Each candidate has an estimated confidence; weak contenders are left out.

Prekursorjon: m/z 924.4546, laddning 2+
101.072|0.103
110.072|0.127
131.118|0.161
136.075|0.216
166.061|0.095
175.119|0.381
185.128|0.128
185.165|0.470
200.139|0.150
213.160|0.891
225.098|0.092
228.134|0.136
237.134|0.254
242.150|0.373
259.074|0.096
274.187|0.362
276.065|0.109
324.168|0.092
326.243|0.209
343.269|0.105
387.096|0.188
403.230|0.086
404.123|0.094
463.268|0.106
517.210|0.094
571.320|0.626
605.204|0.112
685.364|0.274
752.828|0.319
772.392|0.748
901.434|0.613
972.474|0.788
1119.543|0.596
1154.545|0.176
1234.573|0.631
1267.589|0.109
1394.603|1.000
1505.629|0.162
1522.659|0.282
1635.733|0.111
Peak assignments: 175.119 (y1+ +R), 274.187 (y2+ +V), 403.230 (y3+ +E), 571.320 (y5+ +PA), 685.364 (y6+ +N), 772.392 (y7+ +S), 901.434 (y8+ +E), 972.474 (y9+ +A), 1119.543 (y10+ +F), 1234.573 (y11+ +D), 1394.603 (y12+ +C(+57.02)), 1522.659 (y13+ +Q), 1635.733 (y14+ +L), 213.160 (b2+ +VL), 326.243 (b3+ +L), 1505.629 (y13-NH3+), 752.828 (y13-H2O++), 185.165 (a2+), 242.150 (internal-LQ), 276.065 (internal-C(+57.02)D), 404.123 (internal-QC(+57.02)D), 517.210 (internal-LQC(+57.02)D), 101.072 (Imm-Q)
Proposed peptide: VLLQC(+57.02)DFAESNPAEVR [99%]
Mods: carbamidomethylation on C5 | Elemental formula: C79H126N22O27S | Monoisotopic mass: 1846.8883 Da | Backbone bonds with an ion: 13 of 15 | Protein: B-cell receptor CD22 (Cd22, P35329) | Location: 546-561 | Species: Mus musculus | Residues whose order the peaks leave open: V1-L2, P12-A13

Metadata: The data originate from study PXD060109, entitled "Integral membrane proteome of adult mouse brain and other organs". Sample from Mus musculus. Experimental condition: genotype: wild type; material: spleen; extract: integral membrane fraction (carbonate-extracted); time: adult. Digestion: trypsin.